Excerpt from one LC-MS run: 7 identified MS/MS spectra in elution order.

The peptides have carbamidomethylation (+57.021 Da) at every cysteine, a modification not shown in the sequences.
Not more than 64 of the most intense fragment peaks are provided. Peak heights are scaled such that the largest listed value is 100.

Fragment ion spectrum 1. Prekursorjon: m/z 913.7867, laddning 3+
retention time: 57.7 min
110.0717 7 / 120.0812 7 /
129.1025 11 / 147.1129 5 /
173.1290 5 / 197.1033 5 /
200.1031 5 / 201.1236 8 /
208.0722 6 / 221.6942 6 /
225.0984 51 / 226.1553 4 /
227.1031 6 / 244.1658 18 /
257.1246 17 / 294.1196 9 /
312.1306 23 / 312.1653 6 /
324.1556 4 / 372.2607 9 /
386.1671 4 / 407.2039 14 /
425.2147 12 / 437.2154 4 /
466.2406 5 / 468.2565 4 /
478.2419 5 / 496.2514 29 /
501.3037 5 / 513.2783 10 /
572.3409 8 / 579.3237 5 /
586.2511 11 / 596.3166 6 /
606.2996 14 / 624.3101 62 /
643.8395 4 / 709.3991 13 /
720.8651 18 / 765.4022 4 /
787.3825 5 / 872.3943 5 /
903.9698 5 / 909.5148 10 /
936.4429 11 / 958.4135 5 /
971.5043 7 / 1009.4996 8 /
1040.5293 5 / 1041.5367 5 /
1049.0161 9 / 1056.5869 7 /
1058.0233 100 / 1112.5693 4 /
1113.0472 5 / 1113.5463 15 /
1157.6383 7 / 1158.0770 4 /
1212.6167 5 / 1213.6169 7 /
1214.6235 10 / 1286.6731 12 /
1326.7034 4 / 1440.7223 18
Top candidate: SHSLAQPPEFDSGVETFSIHAEKPK selected as M+1
Posterior probability: 90%
Close rivals: none in contention
Intensity explained: 75%
Organism: Homo sapiens
Fragment ions: y1 (147.1129), y2 (244.1658), y3 (372.2607), y4 (501.3037), y5 (572.3409), y6 (709.3991), y8 (909.5148), y9 (1056.5869), y10 (1157.6383), y10^2 (579.3237), y11 (1286.6731), y11^2 (643.8395), y14^2 (765.4022), y18^2 (1009.4996), y19^2 (1058.0233), b2 (225.0984), b3 (312.1306), b4 (425.2147), b5 (496.2514), b6 (624.3101), y1-H2O (129.1025), y2-H2O (226.1553), y19-H2O^2 (1049.0161), y20-H2O^2 (1113.0472), y20-NH3^2 (1113.5463), b3-H2O (294.1196), b4-H2O (407.2039), b5-H2O (478.2419), b6-H2O (606.2996), a2 (197.1033), a5 (468.2565), a6 (596.3166), internal SL-CO (173.1290), internal SL (201.1236), internal PE (227.1031), internal PPE (324.1556), internal HAEK (466.2406), internal PPEFD (586.2511), immonium H (110.0717), immonium F (120.0812)
Apparently also in the isolation window: AQGMPESGVALAEGFHAR [z=2] - b2 (200.1031), b3 (257.1246), y7 (787.3825), y9 (971.5043), y12 (1214.6235), y14 (1440.7223)

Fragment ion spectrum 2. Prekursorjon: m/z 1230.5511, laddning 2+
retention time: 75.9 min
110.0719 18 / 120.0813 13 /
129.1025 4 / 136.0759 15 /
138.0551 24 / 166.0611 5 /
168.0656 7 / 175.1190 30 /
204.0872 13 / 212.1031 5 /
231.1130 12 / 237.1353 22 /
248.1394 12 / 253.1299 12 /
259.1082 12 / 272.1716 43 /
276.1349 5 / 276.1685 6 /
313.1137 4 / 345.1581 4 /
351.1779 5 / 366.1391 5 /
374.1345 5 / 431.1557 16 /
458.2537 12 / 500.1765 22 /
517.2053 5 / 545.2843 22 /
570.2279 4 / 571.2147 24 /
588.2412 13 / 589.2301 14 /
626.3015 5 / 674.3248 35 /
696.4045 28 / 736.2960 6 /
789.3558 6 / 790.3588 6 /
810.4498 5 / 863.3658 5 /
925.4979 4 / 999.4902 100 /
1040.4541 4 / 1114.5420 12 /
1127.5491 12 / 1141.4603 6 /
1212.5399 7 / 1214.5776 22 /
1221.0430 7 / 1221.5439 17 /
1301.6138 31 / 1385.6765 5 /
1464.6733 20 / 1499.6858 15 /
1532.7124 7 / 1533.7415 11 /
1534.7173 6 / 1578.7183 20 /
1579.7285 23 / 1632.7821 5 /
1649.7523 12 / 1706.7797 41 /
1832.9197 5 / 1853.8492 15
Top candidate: QFDGSAFGANYSSQPLDESWPR selected as M+1
Posterior probability: 90%
Close rivals: none in contention
Intensity explained: 65%
Organism: Homo sapiens
Fragment ions: y1 (175.1190), y2 (272.1716), y3 (458.2537), y4 (545.2843), y5 (674.3248), y6 (789.3558), y8 (999.4902), y9 (1127.5491), y10 (1214.5776), y11 (1301.6138), y12 (1464.6733), y13 (1578.7183), y14 (1649.7523), y15 (1706.7797), y16 (1853.8492), b2 (276.1349), b2-NH3 (259.1082), b3-NH3 (374.1345), b4-NH3 (431.1557), b5-H2O (517.2053), b6-H2O (588.2412), b6-NH3 (589.2301), b7-NH3 (736.2960), b9-H2O (863.3658), b11-NH3 (1141.4603), a2 (248.1394), precursor-H2O^2 (1221.0430), precursor-NH3^2 (1221.5439), immonium F (120.0813), immonium Y (136.0759), y6 isotope (790.3588), y13 isotope (1579.7285)

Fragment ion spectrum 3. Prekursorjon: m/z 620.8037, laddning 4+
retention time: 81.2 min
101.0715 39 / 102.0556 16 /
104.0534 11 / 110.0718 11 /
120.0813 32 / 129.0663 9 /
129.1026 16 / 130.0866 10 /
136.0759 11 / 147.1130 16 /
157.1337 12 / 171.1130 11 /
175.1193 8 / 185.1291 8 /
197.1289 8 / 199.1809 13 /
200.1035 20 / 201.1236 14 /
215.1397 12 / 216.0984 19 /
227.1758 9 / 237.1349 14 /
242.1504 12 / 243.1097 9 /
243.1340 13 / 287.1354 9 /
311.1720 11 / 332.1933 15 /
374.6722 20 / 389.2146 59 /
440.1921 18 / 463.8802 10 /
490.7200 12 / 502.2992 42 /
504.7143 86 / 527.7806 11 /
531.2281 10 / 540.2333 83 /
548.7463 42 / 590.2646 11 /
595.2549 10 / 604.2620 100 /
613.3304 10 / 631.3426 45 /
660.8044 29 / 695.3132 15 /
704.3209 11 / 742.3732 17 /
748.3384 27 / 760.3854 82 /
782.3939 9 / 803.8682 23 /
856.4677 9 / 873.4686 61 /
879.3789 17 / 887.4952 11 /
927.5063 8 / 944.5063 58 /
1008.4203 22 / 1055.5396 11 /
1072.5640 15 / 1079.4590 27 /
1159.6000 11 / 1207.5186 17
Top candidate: VHSHSAEMEAQLSQALEELGGQK selected as M+1
Posterior probability: 90%
Close rivals: none in contention
Intensity explained: 85%
Organism: Homo sapiens
Fragment ions: y1 (147.1130), y3 (332.1933), y4 (389.2146), y5 (502.2992), y6 (631.3426), y7 (760.3854), y8 (873.4686), y9 (944.5063), y10 (1072.5640), y11 (1159.6000), b2 (237.1349), b7 (748.3384), b7^2 (374.6722), b8 (879.3789), b8^2 (440.1921), b9 (1008.4203), b9^2 (504.7143), b10 (1079.4590), b10^2 (540.2333), b11 (1207.5186), b11^2 (604.2620), b12^2 (660.8044), b13^2 (704.3209), b15^2 (803.8682), y1-H2O (129.1026), y1-NH3 (130.0866), y6-H2O (613.3304), y7-H2O (742.3732), y10-NH3 (1055.5396), y10-H2O^2 (527.7806), b10-H2O^2 (531.2281), b11-H2O^2 (595.2549), b13-H2O^2 (695.3132), internal AL-CO (157.1337), internal LG (171.1130), internal AL (185.1291), internal AQ (200.1035), internal LS (201.1236), internal LE-CO (215.1397), internal SQ (216.0984), internal QL (242.1504), internal GGQ (243.1097), internal LE (243.1340), internal SQA (287.1354), immonium Q (101.0715), immonium E (102.0556), immonium M (104.0534), immonium H (110.0718)

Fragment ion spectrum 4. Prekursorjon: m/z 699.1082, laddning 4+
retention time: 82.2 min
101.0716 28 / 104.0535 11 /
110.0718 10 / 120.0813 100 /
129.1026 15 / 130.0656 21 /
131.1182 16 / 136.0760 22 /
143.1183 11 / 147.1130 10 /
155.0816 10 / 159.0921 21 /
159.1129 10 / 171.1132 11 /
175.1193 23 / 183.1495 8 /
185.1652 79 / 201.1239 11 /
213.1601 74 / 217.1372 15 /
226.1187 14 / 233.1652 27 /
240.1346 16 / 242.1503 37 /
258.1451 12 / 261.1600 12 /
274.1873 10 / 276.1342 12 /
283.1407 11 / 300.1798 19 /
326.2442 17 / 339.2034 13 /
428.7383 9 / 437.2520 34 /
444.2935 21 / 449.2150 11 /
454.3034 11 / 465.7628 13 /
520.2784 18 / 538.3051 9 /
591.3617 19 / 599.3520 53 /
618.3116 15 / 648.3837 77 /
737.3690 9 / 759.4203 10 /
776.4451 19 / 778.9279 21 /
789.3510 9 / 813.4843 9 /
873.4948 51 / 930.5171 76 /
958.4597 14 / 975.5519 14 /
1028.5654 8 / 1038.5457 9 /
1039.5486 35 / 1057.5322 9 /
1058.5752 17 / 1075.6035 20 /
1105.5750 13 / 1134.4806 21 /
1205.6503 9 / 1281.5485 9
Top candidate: VILQPDVHPGNCWAFQGPQGFAVVR selected as M+1
Posterior probability: 90%
Close rivals: none in contention
Intensity explained: 63%
Organism: Homo sapiens
Fragment ions: y1 (175.1193), y2 (274.1873), y4 (444.2935), y5 (591.3617), y6 (648.3837), y7 (776.4451), y8 (873.4948), y8^2 (437.2520), y9 (930.5171), y9^2 (465.7628), y10 (1058.5752), y11 (1205.6503), b2 (213.1601), b3 (326.2442), b4 (454.3034), y7-NH3 (759.4203), y8-NH3^2 (428.7383), b10-NH3^2 (520.2784), a2 (185.1652), internal AV-CO (143.1183), internal PG (155.0816), internal AV (171.1132), internal QP (226.1187), internal LQ (242.1503), internal FQ (276.1342), internal QGP (283.1407), internal LQP (339.2034), internal PDVH (449.2150), immonium Q (101.0716), immonium H (110.0718), immonium F (120.0813), immonium W (159.0921)

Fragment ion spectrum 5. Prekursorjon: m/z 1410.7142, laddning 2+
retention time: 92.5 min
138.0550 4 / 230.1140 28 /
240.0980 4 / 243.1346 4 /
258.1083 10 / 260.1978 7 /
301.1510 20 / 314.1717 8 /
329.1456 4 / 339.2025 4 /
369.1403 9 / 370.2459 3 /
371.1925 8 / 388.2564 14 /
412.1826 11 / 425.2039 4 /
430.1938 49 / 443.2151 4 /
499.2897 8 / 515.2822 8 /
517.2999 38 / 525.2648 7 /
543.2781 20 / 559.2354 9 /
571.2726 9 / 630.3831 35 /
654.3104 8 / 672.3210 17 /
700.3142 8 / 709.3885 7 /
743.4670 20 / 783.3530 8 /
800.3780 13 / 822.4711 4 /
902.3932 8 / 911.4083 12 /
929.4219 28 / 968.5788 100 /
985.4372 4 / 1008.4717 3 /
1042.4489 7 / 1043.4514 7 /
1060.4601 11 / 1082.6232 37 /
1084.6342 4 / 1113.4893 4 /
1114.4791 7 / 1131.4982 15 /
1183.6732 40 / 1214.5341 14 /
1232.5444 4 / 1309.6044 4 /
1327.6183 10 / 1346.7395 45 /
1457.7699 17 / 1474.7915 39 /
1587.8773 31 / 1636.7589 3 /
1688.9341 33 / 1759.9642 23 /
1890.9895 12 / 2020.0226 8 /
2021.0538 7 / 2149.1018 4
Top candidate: TQAEIEQEMATLQYTNPQLLEQLK selected as M+1
Posterior probability: 90%
Close rivals: none in contention
Intensity explained: 91%
Organism: Homo sapiens
Fragment ions: y2 (260.1978), y3 (388.2564), y4 (517.2999), y5 (630.3831), y6 (743.4670), y8 (968.5788), y9 (1082.6232), y10 (1183.6732), y11 (1346.7395), y12 (1474.7915), y13 (1587.8773), y14 (1688.9341), y15 (1759.9642), y16 (1890.9895), b2 (230.1140), b3 (301.1510), b4 (430.1938), b5 (543.2781), b6 (672.3210), b7 (800.3780), b8 (929.4219), b9 (1060.4601), b10 (1131.4982), b11 (1232.5444), b14 (1636.7589), y3-H2O (370.2459), y4-H2O (499.2897), y12-NH3 (1457.7699), b4-H2O (412.1826), b5-H2O (525.2648), b6-H2O (654.3104), b7-NH3 (783.3530), b8-H2O (911.4083), b9-H2O (1042.4489), b10-H2O (1113.4893), b10-NH3 (1114.4791), b11-H2O (1214.5341), b12-H2O (1327.6183), a5 (515.2822), internal EQ-H2O (240.0980), internal EI (243.1346), internal EQ (258.1083), internal AEI (314.1717), internal QAE (329.1456), internal PQL (339.2025), internal IEQ (371.1925), internal AEIE (443.2151), internal PQLLEQ (709.3885), b9-H2O isotope (1043.4514)

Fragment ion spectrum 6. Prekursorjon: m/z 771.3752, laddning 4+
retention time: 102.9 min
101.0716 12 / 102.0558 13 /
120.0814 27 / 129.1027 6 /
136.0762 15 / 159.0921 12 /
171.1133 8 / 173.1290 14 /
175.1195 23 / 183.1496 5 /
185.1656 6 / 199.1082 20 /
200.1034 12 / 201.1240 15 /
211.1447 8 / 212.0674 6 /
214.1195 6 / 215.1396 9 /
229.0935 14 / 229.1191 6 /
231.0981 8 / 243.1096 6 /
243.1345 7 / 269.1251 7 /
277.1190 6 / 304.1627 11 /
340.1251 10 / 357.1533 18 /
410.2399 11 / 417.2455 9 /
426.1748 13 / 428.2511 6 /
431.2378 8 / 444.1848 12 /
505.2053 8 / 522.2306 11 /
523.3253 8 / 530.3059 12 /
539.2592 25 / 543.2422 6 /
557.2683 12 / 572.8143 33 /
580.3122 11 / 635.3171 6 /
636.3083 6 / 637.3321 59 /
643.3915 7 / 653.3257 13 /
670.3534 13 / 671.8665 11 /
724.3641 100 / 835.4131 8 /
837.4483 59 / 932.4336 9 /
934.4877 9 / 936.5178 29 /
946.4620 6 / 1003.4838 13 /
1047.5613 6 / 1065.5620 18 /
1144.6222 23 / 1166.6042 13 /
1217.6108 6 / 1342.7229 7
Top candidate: NNQSIIFENNQADLENATEVLSGYLER selected as M+1
Posterior probability: 90%
Close rivals: none in contention
Intensity explained: 69%
Organism: Homo sapiens
Fragment ions: y1 (175.1195), y2 (304.1627), y3 (417.2455), y4 (580.3122), y5 (637.3321), y6 (724.3641), y7 (837.4483), y8 (936.5178), y9 (1065.5620), y10 (1166.6042), b2 (229.0935), b3 (357.1533), b4 (444.1848), b5 (557.2683), b6 (670.3534), b8 (946.4620), b2-NH3 (212.0674), b3-NH3 (340.1251), b4-H2O (426.1748), b5-H2O (539.2592), b6-NH3 (653.3257), internal SI-CO (173.1290), internal QA (200.1034), internal SI (201.1240), internal LE-CO (215.1396), internal DL (229.1191), internal TE (231.0981), internal NQ (243.1096), internal LE (243.1345), internal FE (277.1190), internal FENN (505.2053), immonium Q (101.0716), immonium E (102.0558), immonium F (120.0814), immonium Y (136.0762)

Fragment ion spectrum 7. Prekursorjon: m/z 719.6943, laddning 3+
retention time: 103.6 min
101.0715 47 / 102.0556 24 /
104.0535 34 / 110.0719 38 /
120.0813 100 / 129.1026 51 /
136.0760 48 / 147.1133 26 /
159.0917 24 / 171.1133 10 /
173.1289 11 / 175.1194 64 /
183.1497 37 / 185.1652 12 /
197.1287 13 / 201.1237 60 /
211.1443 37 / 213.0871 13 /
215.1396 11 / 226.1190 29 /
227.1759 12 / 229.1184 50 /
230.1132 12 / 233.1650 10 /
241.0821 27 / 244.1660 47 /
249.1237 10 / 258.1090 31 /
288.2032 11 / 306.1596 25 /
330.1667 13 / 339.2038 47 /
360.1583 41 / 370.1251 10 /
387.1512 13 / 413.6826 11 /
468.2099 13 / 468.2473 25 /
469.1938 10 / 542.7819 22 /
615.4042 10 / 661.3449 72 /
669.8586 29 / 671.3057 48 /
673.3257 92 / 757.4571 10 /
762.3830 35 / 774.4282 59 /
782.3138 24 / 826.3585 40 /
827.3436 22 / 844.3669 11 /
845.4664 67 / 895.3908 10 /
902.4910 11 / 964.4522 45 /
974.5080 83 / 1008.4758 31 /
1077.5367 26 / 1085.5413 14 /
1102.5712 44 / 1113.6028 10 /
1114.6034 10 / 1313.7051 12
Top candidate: QEEVEQTPLQEALNQLMR selected as M+1
Posterior probability: 90%
Close rivals: none in contention
Intensity explained: 42%
Organism: Homo sapiens
Fragment ions: y1 (175.1194), y2 (306.1596), y5 (661.3449), y6 (774.4282), y7 (845.4664), y8 (974.5080), y9 (1102.5712), b2 (258.1090), b3 (387.1512), b7 (844.3669), y9-NH3 (1085.5413), y9-H2O^2 (542.7819), b2-NH3 (241.0821), b3-NH3 (370.1251), b4-H2O (468.2099), b4-NH3 (469.1938), b7-H2O (826.3585), b7-NH3 (827.3436), a1 (101.0715), a2 (230.1132), internal PLQ (339.2038), internal PLQE (468.2473), immonium E (102.0556), immonium M (104.0535)

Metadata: Sample source (organism): Homo sapiens. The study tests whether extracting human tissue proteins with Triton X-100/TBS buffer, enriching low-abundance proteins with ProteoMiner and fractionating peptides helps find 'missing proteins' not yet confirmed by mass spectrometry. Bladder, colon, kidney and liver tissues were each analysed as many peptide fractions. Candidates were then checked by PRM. Experimental condition: material: kidney tissue; method: LC-MS/MS, Q Exactive HF. Protease: trypsin. Precursors were fragmented using HCD.